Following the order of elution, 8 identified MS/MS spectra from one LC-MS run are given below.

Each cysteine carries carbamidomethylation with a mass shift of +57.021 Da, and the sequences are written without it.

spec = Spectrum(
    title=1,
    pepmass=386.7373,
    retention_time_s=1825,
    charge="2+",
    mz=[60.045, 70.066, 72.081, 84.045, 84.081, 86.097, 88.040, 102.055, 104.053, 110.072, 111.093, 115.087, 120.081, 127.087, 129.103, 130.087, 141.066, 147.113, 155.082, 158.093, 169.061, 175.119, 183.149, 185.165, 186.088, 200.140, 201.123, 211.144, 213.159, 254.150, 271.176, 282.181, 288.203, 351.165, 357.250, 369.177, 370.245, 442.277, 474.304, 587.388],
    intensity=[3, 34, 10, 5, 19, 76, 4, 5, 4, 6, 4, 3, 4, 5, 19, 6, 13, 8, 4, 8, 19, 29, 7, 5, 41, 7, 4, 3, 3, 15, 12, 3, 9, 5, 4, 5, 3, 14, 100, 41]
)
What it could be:
1. ANISVIR (0.95)
Chemical formula: C33H61N11O10
Precursor error: -0.3 ppm
Source protein: T-complex protein 1 subunit gamma (A0A3Q0KEY1)
Position in protein: 311-317
Precursor neutral mass: 771.460 Da
Interpreted peaks: 60.045 is immonium S, 72.081 is immonium V, 86.097 is immonium L/I, 158.093 is a2, 169.061 is b2-NH3, 175.119 is y1, 185.165 is internal VI-CO, 186.088 is b2, 201.123 is internal IS, 213.159 is internal VI, 271.176 is a3, 288.203 is y2, 369.177 is b4-NH3, 370.245 is y3-NH3, 474.304 is y4, 587.388 is y5

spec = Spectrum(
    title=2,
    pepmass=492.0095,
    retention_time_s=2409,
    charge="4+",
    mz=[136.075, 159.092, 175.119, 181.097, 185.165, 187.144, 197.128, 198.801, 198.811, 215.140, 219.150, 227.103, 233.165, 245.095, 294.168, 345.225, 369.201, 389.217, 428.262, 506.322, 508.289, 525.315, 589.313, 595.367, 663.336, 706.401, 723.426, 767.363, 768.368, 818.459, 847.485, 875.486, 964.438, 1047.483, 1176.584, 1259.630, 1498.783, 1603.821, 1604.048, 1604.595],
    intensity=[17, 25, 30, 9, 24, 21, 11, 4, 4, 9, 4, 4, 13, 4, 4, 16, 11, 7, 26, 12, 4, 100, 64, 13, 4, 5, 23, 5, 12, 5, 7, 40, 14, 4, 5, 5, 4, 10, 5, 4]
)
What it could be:
1. VLHRPSGQWDTVPM[+15.9949]VAR (0.90)
Chemical formula: C86H137N27O24S
Precursor error: +2.0 ppm
Source protein: Aconitate hydratase, mitochondrial (A0A3Q0KGR3)
Position in protein: 626-642
Precursor neutral mass: 1964.009 Da
Interpreted peaks: 159.092 is immonium W, 175.119 is y1, 185.165 is a2, 345.225 is y3, 428.262 is y4-CH4SO, 506.322 is b4, 525.315 is y5-CH4SO, 589.313 is y5, 847.485 is a8, 875.486 is b8, 1176.584 is b10, 1259.630 is b11-H2O

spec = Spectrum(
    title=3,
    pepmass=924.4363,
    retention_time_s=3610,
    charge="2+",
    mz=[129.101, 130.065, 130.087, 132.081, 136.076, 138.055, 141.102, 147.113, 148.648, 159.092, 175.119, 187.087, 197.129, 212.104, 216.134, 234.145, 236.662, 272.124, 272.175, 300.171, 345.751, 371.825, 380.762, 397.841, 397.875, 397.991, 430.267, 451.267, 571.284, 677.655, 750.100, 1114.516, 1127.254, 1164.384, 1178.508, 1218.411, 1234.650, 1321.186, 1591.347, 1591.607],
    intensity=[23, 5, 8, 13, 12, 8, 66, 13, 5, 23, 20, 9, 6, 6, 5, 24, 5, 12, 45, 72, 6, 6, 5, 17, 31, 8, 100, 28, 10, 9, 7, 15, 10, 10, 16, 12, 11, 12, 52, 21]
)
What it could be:
1. IWVDGVENGM[+15.9949]WDPVSK (0.90)
Chemical formula: C83H122N20O26S
Precursor error: +1.1 ppm
Source protein: Asparagine--tRNA ligase, cytoplasmic (G4LWW1)
Position in protein: 43-58
Precursor neutral mass: 1846.858 Da
Interpreted peaks: 129.101 is y1-H2O, 130.087 is y1-NH3, 147.113 is y1, 159.092 is immonium W, 197.129 is internal PV, 216.134 is y2-H2O, 234.145 is y2, 272.124 is internal VDG, 272.175 is a2, 300.171 is b2, 430.267 is y4, 571.284 is b5, 1114.516 is y10-CH4SO, 1178.508 is y10

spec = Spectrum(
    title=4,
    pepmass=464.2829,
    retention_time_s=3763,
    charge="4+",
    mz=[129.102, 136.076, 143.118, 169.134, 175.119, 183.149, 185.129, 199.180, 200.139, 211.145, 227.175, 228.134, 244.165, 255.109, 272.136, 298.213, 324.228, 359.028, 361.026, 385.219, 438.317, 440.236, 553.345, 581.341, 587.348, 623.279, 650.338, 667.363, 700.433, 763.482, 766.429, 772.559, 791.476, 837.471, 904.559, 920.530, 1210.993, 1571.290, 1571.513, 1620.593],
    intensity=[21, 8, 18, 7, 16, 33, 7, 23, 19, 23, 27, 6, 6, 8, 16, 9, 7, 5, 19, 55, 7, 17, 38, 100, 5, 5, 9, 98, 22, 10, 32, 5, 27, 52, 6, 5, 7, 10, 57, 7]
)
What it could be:
1. DRLPVPILLAVGAVHQR (0.99)
Chemical formula: C84H144N26O21
Precursor error: +1.4 ppm
Precursor neutral mass: 1853.102 Da
Interpreted peaks: 175.119 is y1, 183.149 is internal LP-CO, 185.129 is internal LA, 199.180 is internal IL-CO, 211.145 is internal LP, 227.175 is internal IL, 228.134 is internal AVG, 255.109 is b2-NH3, 272.136 is b2, 298.213 is internal LLA, 324.228 is internal PIL, 385.219 is b3, 440.236 is y3, 553.345 is a5, 581.341 is b5, 650.338 is y6-NH3, 667.363 is y6, 763.482 is a7, 766.429 is y7, 791.476 is b7, 837.471 is y8, 904.559 is b8

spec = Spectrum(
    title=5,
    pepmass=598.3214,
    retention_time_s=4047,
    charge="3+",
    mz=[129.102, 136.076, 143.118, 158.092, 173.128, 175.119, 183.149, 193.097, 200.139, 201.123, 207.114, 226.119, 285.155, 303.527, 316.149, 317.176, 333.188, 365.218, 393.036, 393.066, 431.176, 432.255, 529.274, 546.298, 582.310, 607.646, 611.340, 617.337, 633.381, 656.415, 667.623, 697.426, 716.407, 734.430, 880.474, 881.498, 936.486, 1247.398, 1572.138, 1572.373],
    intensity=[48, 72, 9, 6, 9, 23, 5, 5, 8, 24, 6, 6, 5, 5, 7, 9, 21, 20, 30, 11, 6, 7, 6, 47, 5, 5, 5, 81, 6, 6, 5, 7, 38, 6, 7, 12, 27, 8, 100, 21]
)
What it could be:
1. ISDIDISLGYVANVTGR (0.99)
Chemical formula: C78H129N21O27
Precursor error: +3.2 ppm
Source protein: Prolyl endopeptidase (W8GKU3)
Position in protein: 374-390
Precursor neutral mass: 1791.942 Da
Interpreted peaks: 136.076 is immonium Y, 158.092 is y1-NH3, 173.128 is a2, 175.119 is y1, 201.123 is b2, 285.155 is internal VAN, 316.149 is b3, 333.188 is y3, 431.176 is internal SDID, 432.255 is y4, 529.274 is y5-NH3, 546.298 is y5, 617.337 is y6, 716.407 is y7, 936.486 is y9

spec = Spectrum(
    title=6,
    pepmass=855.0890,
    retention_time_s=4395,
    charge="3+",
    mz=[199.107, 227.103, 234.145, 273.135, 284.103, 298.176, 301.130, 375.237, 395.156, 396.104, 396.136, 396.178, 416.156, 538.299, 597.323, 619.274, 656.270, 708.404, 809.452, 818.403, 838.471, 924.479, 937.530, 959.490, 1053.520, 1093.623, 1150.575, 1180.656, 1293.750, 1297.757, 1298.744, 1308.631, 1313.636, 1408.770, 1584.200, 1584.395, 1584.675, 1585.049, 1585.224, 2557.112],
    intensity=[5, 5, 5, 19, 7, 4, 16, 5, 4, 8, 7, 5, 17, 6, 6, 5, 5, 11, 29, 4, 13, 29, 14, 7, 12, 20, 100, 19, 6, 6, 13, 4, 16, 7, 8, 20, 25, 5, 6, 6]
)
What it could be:
1. SDGYTILNISSVYPEDTGIYTVR (0.90)
Chemical formula: C114H175N27O40
Precursor error: -1.5 ppm
Precursor neutral mass: 2562.245 Da
Interpreted peaks: 199.107 is internal PE-CO, 227.103 is internal PE, 375.237 is y3, 538.299 is y4, 619.274 is b6-H2O, 708.404 is y6, 809.452 is y7, 924.479 is y8, 959.490 is b9-H2O, 1053.520 is y9, 1150.575 is y10, 1313.636 is y11

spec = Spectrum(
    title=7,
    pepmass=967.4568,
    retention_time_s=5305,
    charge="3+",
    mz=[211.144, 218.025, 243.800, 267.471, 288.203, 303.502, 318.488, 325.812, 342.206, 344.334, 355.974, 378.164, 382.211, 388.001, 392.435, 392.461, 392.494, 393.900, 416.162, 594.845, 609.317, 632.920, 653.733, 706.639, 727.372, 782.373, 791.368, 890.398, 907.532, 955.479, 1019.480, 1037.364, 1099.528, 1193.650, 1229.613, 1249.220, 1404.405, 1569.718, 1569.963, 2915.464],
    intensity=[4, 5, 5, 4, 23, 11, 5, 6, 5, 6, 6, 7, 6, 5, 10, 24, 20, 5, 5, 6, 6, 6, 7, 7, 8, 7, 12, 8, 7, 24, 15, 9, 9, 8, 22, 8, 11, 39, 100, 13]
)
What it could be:
1. ETFIYQWLDTEMNPILDSM[+15.9949]GPDLR (0.90)
Chemical formula: C129H194N30O42S2
Precursor error: +2.7 ppm
Precursor neutral mass: 2899.349 Da
Interpreted peaks: 288.203 is y2, 378.164 is b3, 727.372 is y7-CH4SO, 782.373 is b6, 791.368 is y7, 955.479 is y9-CH4SO, 1019.480 is y9, 1229.613 is y11

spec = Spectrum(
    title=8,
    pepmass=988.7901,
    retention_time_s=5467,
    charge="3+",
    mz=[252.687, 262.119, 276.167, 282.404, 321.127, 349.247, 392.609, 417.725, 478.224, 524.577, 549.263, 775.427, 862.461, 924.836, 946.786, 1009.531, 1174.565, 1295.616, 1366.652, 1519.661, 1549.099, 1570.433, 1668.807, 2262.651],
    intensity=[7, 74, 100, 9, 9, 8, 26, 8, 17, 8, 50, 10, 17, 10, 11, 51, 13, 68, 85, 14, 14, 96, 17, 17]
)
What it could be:
1. [+42.0106]-MFNPYSSNGGTVMGIAGNDFSLIASDTR (0.90)
Chemical formula: C127H194N34O44S2
Precursor error: +1.9 ppm
Source protein: Proteasome subunit beta (G4VAQ6)
Position in protein: 1-28
Precursor neutral mass: 2963.348 Da
Interpreted peaks: 262.119 is internal FN, 276.167 is y2, 321.127 is b2, 478.224 is y4, 549.263 is y5, 775.427 is y7, 862.461 is y8, 1009.531 is y9, 1295.616 is y12, 1366.652 is y13

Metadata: The sample is from Schistosoma mansoni. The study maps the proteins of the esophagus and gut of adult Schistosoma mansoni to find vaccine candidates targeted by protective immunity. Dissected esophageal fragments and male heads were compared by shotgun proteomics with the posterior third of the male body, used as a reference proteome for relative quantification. Sample conditions: material: esophageal fragment; time: adult, 45 days after mouse infection. Proteolytic enzyme: trypsin.